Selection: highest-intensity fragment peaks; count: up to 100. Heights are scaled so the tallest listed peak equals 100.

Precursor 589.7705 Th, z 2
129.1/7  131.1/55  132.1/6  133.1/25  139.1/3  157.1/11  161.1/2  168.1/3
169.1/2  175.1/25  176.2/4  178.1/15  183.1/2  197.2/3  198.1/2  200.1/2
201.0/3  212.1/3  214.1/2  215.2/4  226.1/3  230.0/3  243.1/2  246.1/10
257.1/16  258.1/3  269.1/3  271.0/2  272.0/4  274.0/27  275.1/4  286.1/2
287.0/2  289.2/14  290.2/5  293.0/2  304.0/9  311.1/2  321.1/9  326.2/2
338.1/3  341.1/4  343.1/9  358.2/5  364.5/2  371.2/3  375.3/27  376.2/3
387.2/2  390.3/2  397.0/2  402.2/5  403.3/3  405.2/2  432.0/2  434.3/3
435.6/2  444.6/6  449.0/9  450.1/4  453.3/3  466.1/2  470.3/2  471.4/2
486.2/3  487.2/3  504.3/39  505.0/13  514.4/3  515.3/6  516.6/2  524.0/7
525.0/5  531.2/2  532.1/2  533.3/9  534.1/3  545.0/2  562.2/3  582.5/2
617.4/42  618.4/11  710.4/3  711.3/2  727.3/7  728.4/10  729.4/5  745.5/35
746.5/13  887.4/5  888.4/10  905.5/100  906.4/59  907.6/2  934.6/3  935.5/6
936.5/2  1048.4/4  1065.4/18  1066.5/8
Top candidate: LC[+57.0215]C[+57.0215]QLEAER (high)
Mods: carbamidomethylation on C2 and carbamidomethylation on C3
Molecular formula: C46H79N15O17S2
Precursor error: +3.8 ppm
Bonds covered: 8 of 8
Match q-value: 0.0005
Neutral mass: 1177.526 Da
What each peak is: 905.5 y7+ | 906.4 y7+ iso1 | 617.4 y5+ | 504.3 y4+ | 745.5 y6+ | 375.3 y3+ | 274.0 b2+ | 175.1 y1+ | 1065.4 y8+ | 257.1 b2-NH3+ | 746.5 y6+ iso1 | 618.4 y5+ iso1 | 157.1 y1-H2O+ | 888.4 y7-NH3+ | 246.1 a2+ | 728.4 y6-NH3+ | 533.3 y8++ | 304.0 y2+ | 1066.5 y8+ iso1 | 727.3 y6-H2O+ | 358.2 y3-NH3+ | 729.4 y6-NH3+ iso1 | 887.4 y7-H2O+ | 486.2 y4-H2O+ | 562.2 b4+ | 434.3 b3+ | 376.2 y3+ iso1 | 286.1 y2-H2O+

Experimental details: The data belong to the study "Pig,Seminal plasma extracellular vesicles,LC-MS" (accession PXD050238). The sample was taken from Sus scrofa domesticus. Extracellular vesicles isolated from seminal plasma by differential ultracentrifugation and 0.22 µm filtration; lysed in 8 M urea, reduced, alkylated, trypsin-digested by FASP; C18 nano-LC with 12-step separation on Orbitrap Fusion, data-dependent MS/MS. Proteins were digested with trypsin. MS2 spectra: HCD, acquired on Orbitrap Fusion. Low-resolution MS/MS; allow 0.5 m/z on fragment masses.